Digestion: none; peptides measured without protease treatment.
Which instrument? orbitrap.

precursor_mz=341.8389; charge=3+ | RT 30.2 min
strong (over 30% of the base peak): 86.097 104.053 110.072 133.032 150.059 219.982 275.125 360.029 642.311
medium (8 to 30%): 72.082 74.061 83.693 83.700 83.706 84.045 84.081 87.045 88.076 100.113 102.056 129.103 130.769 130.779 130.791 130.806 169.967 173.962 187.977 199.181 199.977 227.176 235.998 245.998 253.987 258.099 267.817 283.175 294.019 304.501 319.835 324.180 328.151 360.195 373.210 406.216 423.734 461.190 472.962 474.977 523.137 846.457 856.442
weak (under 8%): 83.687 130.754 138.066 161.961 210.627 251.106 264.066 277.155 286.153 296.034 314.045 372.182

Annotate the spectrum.
- 150.06: y(1) +M
- 251.11: y(2) +T
- 275.13: b(2) +HH
- 138.07: b(2)²⁺
- 461.19: b(4) +AD
- 328.15: b(3)-H2O
- 642.31: b(6)-H2O
- 856.44: b(8)-H2O
- 74.06: imm T
- 84.08: imm K-NH3
- 86.10: imm L/I
- 104.05: imm M
- 110.07: imm H

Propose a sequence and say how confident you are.
HHADKALTM, 99%

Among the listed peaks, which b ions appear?
b2 and b4.